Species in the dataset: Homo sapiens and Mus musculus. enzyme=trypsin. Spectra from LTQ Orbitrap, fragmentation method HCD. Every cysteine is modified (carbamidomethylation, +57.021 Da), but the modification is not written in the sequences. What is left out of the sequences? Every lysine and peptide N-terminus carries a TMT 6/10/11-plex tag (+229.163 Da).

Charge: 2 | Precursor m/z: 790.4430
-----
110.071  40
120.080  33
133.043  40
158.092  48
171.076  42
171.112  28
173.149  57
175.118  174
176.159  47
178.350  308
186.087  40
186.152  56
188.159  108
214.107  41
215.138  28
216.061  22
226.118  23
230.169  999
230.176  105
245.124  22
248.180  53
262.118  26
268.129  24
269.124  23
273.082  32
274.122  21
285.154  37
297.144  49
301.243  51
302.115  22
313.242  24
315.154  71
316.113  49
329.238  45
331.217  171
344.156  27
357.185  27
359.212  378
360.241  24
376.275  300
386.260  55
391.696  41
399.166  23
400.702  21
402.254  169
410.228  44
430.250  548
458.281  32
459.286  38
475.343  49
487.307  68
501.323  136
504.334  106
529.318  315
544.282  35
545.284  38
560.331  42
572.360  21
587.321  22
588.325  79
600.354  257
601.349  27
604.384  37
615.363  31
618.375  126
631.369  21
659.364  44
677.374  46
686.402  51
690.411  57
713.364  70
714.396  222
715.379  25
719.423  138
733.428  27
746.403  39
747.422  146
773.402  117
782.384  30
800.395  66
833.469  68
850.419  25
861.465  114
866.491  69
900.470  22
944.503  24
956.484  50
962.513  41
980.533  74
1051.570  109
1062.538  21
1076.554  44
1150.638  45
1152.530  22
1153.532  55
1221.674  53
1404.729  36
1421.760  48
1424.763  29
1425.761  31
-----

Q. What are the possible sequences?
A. EAVANFTNQK
ID confidence: 0.99
Close rivals: n/a

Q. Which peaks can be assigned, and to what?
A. 120.080 (imm F) | 158.092 (internal AN-28) | 171.112 (internal AV) | 186.087 (internal AN) | 230.169 (intact tag) | 262.118 (internal NF) | 285.154 (internal VAN) | 331.217 (a1) | 344.156 (internal TNQ) | 359.212 (b1) | 376.275 (y1) | 402.254 (a2) | 430.250 (b2) | 487.307 (y2-17) | 501.323 (a3) | 504.334 (y2) | 529.318 (b3) | 572.360 (a4) | 600.354 (b4) | 601.349 (y3-17) | 618.375 (y3) | 686.402 (a5) | 714.396 (b5) | 719.423 (y4) | 833.469 (a6) | 861.465 (b6) | 866.491 (y5) | 944.503 (b7-18) | 962.513 (b7) | 980.533 (y6) | 1051.570 (y7) | 1076.554 (b8) | 1150.638 (y8) | 1221.674 (y9)

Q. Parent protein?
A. BMP-2-inducible protein kinase (Bmp2k, Q91Z96, Mus musculus), residues 591 to 600.

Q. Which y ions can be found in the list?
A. y1, y2, y3, y4, y5, y6, y7, y8 and y9.

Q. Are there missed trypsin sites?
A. Zero.